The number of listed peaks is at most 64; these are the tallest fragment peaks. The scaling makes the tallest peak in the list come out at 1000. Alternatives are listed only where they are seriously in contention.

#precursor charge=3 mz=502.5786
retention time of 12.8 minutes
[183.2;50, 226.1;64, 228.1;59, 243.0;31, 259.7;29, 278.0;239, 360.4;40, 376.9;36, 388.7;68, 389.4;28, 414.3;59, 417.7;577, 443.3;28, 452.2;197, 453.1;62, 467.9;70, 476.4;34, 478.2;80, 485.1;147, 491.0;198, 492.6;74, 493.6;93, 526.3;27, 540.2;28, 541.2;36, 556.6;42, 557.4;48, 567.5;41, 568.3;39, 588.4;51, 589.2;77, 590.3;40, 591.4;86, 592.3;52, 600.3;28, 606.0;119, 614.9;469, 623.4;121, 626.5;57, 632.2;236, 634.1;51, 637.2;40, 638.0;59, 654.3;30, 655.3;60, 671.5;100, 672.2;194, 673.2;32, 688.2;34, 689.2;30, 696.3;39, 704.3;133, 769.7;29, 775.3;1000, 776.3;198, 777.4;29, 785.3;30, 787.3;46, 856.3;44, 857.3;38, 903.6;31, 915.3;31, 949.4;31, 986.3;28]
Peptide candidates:
1) NKENADDKIAEMK	99%
Mods: none
Monoisotopic mass: 1504.7192 Da
Mass error: -3.4 ppm
Bonds covered: 8 of 12
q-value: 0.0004
Residues whose order the peaks leave open: E3-A5, A10-E11, M12-K13
Assigned peaks:
* 226.1 = b2-NH3
* 243.0 = b2
* 278.0 = y2
* 360.4 = y6^2
* 417.7 = y7^2
* 478.2 = y4
* 540.2 = b5-NH3
* 591.4 = y5
* 606.0 = b11-H2O^2
* 614.9 = b11^2
* 623.4 = y11-H2O^2
* 632.2 = y11^2
* 671.5 = b12-H2O^2
* 672.2 = b6
* 673.2 = b6 13C
* 696.3 = y12^2
* 787.3 = b7
* 915.3 = b8
* 949.4 = y8

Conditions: Source species: Trichococcus patagoniensis. The sample: strain: DSM 18806T; material: cells; treatment: growth at 30 °C; extract: French press lysate, in-gel tryptic digest; fraction: gel slice b. Digestion enzyme: trypsin. Fragment spectra were generated by CID and measured on LTQ Orbitrap. MS2 resolution: low (0.5 m/z tolerance).